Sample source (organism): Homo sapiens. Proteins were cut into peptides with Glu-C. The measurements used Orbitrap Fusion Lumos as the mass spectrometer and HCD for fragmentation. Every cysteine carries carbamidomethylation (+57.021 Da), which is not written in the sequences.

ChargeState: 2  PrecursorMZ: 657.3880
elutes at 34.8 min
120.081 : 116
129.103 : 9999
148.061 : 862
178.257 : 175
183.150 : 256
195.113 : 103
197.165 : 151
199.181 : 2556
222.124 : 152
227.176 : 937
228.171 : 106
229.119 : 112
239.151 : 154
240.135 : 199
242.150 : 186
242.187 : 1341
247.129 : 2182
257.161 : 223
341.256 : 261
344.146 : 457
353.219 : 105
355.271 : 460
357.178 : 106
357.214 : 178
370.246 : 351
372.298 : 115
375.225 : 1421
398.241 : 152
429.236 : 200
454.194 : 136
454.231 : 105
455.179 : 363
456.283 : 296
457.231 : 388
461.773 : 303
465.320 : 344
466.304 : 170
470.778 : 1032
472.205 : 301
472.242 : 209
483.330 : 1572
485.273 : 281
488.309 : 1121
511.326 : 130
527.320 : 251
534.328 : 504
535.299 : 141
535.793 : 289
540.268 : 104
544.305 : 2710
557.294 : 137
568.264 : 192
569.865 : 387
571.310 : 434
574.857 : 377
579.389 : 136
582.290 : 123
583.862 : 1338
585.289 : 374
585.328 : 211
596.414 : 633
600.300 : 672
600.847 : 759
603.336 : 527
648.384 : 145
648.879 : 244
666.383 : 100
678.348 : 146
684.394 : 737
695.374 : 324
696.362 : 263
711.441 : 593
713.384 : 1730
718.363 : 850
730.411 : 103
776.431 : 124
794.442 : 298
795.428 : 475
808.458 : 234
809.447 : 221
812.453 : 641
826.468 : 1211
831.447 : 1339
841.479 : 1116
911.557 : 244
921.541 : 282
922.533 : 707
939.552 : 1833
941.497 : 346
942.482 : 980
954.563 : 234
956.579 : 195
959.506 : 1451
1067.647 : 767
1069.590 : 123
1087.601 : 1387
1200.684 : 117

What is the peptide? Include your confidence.
LLKQLDDLKVE
Confidence in the match: very high

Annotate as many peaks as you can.
y1 = 148.061, y2 = 247.129, y3 = 375.225, y4 = 488.309, y5 = 603.336, y6 = 718.363, y7 = 831.447, y8 = 959.506, y9 = 1087.601, y9²⁺ = 544.305, y10 = 1200.684, y10²⁺ = 600.847, b2 = 227.176, b3 = 355.271, b4 = 483.330, b5 = 596.414, b6 = 711.441, b7 = 826.468, b8 = 939.552, b9 = 1067.647, b9²⁺ = 534.328, b10²⁺ = 583.862, y2-H2O = 229.119, y3-H2O = 357.214, y5-H2O = 585.328, y8-H2O = 941.497, y8-NH3 = 942.482, y9-H2O = 1069.590, y9-H2O²⁺ = 535.299, y9-NH3²⁺ = 535.793, b4-H2O = 465.320, b4-NH3 = 466.304, b5-NH3 = 579.389, b7-H2O = 808.458, b7-NH3 = 809.447, b8-H2O = 921.541, b8-NH3 = 922.533, b10-H2O²⁺ = 574.857, a2 = 199.181, a8 = 911.557, precursor-H2O²⁺ = 648.384, precursor-NH3²⁺ = 648.879, int. KV = 228.171, int. QL = 242.150, int. LK = 242.187, int. KQ = 257.161, int. LKV = 341.256, int. LDD = 344.146, int. QLD = 357.178, int. LKQ = 370.246, int. DLKV = 456.283, int. LDDL = 457.231, int. QLDD = 472.205, int. DDLK = 472.242, int. KQLD = 485.273